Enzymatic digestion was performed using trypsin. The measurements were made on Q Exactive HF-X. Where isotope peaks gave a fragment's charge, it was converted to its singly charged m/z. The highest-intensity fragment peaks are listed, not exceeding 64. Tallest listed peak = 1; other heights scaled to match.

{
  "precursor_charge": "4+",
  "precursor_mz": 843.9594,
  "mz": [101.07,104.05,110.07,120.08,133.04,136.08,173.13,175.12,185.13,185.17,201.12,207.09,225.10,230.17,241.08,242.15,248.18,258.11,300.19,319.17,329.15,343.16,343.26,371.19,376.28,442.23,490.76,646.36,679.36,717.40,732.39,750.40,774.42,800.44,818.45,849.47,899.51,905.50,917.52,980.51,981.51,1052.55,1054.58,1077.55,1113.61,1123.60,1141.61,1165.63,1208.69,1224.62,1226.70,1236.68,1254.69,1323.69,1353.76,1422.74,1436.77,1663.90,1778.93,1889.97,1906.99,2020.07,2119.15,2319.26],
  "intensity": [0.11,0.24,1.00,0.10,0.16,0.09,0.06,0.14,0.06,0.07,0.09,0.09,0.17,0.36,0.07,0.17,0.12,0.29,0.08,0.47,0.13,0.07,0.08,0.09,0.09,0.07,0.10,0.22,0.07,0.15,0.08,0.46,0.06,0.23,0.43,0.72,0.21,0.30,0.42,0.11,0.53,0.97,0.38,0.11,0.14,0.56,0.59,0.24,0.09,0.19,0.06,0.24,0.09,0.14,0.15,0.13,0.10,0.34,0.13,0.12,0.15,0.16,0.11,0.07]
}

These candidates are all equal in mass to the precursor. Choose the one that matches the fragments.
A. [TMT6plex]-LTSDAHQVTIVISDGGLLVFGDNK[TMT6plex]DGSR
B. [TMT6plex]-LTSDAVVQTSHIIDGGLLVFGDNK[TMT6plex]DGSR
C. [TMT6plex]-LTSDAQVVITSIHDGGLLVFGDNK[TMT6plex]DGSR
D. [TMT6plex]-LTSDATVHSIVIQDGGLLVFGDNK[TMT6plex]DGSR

Option D. b and y ion matches: 12 for A, 13 for B, 13 for C and 22 for D.

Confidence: confident
Annotation: 175.12 -> y1, 319.17 -> y3, 905.50 -> y6, 1077.55 -> y8, 1224.62 -> y9, 1323.69 -> y10, 1436.77 -> y11, 1663.90 -> y14, 1778.93 -> y15, 1906.99 -> y16, 2020.07 -> y17, 2119.15 -> y18, 2319.26 -> y20, 343.26 -> b1, 646.36 -> b4, 717.40 -> b5, 818.45 -> b6, 917.52 -> b7, 1054.58 -> b8, 1141.61 -> b9, 1254.69 -> b10, 1353.76 -> b11, 1889.97 -> y16-NH3, 800.44 -> b6-H2O, 899.51 -> b7-H2O, 1123.60 -> b9-H2O, 1236.68 -> b10-H2O, 1113.61 -> a9, 1226.70 -> a10, 173.13 -> int. TV-CO, 201.12 -> int. TV, 207.09 -> int. HS-H2O, 225.10 -> int. HS, 242.15 -> int. IQ, 300.19 -> int. SIV, 343.16 -> int. DGGL, 101.07 -> imm Q, 110.07 -> imm H, 120.08 -> imm F, 230.17 -> cleaved tag